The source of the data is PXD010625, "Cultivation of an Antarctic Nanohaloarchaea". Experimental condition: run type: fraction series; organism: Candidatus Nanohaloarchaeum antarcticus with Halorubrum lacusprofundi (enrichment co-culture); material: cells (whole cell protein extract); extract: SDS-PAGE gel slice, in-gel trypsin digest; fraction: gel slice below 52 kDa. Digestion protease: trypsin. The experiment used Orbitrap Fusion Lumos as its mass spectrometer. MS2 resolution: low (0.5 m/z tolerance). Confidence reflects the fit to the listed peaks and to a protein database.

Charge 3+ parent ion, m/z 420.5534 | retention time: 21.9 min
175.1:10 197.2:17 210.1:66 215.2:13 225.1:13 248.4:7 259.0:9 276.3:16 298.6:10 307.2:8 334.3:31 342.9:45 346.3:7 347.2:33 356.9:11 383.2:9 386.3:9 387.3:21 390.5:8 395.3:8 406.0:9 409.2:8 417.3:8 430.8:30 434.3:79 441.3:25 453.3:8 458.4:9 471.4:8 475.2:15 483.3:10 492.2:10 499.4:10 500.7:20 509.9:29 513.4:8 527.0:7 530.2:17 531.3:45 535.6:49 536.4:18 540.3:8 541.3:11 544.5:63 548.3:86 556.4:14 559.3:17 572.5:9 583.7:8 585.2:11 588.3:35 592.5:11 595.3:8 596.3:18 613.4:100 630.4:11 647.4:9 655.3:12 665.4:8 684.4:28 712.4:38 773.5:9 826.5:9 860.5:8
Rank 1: GDGRLNVNSATR [99%]
Mods: none | Molecular formula: C49H86N20O19 | Monoisotopic mass: 1258.6378 Da | Precursor mass error: +0.4 ppm | Bond coverage: 9 of 11 | Precursor neutral mass: 1258.638 Da | Order taken from the database: G1-D2, G3-R4
Ions assigned:
175.1 10 y1
197.2 17 unassigned
210.1 66 unassigned
215.2 13 unassigned
225.1 13 unassigned
248.4 7 unassigned
259.0 9 unassigned
276.3 16 y2
298.6 10 unassigned
307.2 8 b6 2+
334.3 31 unassigned
342.9 45 unassigned
346.3 7 unassigned
347.2 33 y3
356.9 11 b7 2+
383.2 9 unassigned
386.3 9 b4
387.3 21 unassigned
390.5 8 unassigned
395.3 8 unassigned
406.0 9 unassigned
409.2 8 unassigned
417.3 8 y4-NH3
430.8 30 unassigned
434.3 79 y4
441.3 25 unassigned
453.3 8 unassigned
458.4 9 unassigned
471.4 8 unassigned
475.2 15 unassigned
483.3 10 unassigned
492.2 10 unassigned
499.4 10 b5
500.7 20 unassigned
509.9 29 unassigned
513.4 8 unassigned
527.0 7 unassigned
530.2 17 unassigned
531.3 45 y5-NH3
535.6 49 unassigned
536.4 18 unassigned
540.3 8 unassigned
541.3 11 unassigned
544.5 63 y10 2+
548.3 86 y5
556.4 14 unassigned
559.3 17 unassigned
572.5 9 unassigned
583.7 8 unassigned
585.2 11 unassigned
588.3 35 unassigned
592.5 11 unassigned
595.3 8 b6-H2O
596.3 18 unassigned
613.4 100 b6
630.4 11 y6-NH3
647.4 9 y6
655.3 12 unassigned
665.4 8 unassigned
684.4 28 unassigned
712.4 38 b7
773.5 9 unassigned
826.5 9 b8
860.5 8 unassigned